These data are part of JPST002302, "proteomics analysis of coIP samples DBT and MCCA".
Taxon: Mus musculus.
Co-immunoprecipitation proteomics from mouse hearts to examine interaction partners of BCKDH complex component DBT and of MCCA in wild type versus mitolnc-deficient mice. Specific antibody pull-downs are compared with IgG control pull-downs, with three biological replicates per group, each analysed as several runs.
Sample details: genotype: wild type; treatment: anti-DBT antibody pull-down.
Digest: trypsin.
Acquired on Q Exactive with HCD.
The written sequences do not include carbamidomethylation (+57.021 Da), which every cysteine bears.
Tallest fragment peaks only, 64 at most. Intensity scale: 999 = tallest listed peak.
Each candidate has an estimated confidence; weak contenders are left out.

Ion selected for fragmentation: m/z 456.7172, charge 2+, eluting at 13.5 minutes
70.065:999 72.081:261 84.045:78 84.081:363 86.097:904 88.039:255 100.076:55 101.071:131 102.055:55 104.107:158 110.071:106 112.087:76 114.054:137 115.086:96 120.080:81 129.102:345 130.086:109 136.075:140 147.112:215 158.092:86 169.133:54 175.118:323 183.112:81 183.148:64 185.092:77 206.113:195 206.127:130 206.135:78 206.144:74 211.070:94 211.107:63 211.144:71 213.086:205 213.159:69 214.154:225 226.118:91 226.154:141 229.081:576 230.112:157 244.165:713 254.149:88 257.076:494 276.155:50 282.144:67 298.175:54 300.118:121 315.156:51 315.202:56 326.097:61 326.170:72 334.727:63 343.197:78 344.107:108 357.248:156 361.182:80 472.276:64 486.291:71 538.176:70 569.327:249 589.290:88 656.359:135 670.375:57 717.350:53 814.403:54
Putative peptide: (+26.02)-DDSPDLPK (highly likely)
Modified residues: an acetaldehyde adduct on the N-terminus; Monoisotopic mass: 911.4236 Da; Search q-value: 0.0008; Taxon: Bos taurus; Observed mass: 911.420 Da; Residues whose order the peaks leave open: D1-D2
Assigned peaks: imm(P) (70.065), imm(L/I) (86.097), y2+ (244.165), a2+ (229.081), b2+ (257.076), imm(K-NH3) (84.081), y1-H2O+ (129.102), imm(D) (88.039), y5+ (569.327), y1+ (147.112), internal PD (213.086), y3+ (357.248), y2-H2O+ (226.154), a1+ (114.054), y6+ (656.359), internal DSP (300.118), y1-NH3+ (130.086), b3+ (344.107), internal SP (185.092), internal PDL (326.170), internal LP (211.144), b5-H2O+ (538.176), internal LP-CO (183.148), y4+ (472.276), b3-H2O+ (326.097)